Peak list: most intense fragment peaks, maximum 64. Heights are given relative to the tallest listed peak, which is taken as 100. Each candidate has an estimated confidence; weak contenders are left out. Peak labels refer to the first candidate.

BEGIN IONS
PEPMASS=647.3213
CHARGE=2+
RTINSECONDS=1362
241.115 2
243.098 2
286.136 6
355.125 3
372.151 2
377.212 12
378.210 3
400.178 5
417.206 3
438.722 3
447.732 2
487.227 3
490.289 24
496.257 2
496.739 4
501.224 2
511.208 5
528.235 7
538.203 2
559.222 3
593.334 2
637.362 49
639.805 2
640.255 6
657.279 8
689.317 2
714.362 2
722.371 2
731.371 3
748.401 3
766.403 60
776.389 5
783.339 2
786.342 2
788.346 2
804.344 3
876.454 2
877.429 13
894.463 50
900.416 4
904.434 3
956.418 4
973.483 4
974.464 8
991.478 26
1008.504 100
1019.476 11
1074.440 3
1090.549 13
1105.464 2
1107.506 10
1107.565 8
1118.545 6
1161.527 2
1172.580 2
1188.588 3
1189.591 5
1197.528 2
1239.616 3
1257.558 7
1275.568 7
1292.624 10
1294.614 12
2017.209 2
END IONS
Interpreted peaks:
- y3 +TTR, 377.21
- y4 +L, 490.29
- y5 +F, 637.36
- y6 +E, 766.40
- y7 +Q, 894.46
- y7 2+, 447.73
- y8 +N, 1008.50
- y9 +V, 1107.57
- b3 +DAV, 286.14
- b4 +N, 400.18
- b5 +Q, 528.24
- b6 +E, 657.28
- b7 +F, 804.34
- y6-H2O, 748.40
- y7-H2O, 876.45
- y7-NH3, 877.43
- y7-H2O 2+, 438.72
- y8-NH3, 991.48
- y9-NH3, 1090.55
- b5-NH3, 511.21
- b6-NH3, 640.26
- b7-H2O, 786.34
- b8-NH3, 900.42
- NQE internal, 372.15
- y3 M+1, 378.21
Candidate sequences:
- DAVNQEFLTTR, probability 0.99
Modifications: none; Formula: C55H88N16O20; Calculated monoisotopic mass: 1292.6361 Da; Error: -6.2 ppm; Matched intensity: 73%; Bonds covered: 7 of 10; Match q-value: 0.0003; Source protein: Desmin (DES, P17661); Species: Homo sapiens; Neutral mass: 1292.628 Da

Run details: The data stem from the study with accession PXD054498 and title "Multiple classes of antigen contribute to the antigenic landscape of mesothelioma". The sample analysed here came from Homo sapiens. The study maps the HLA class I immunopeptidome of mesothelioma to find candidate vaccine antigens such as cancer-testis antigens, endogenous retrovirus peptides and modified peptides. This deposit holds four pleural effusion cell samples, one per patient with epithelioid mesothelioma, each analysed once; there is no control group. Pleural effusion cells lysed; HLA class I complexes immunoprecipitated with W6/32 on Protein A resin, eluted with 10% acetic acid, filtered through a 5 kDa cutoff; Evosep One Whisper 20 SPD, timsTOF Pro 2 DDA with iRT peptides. The peptides were measured without protease digestion. Tandem mass spectra were obtained on Bruker Daltonics timsTOF series.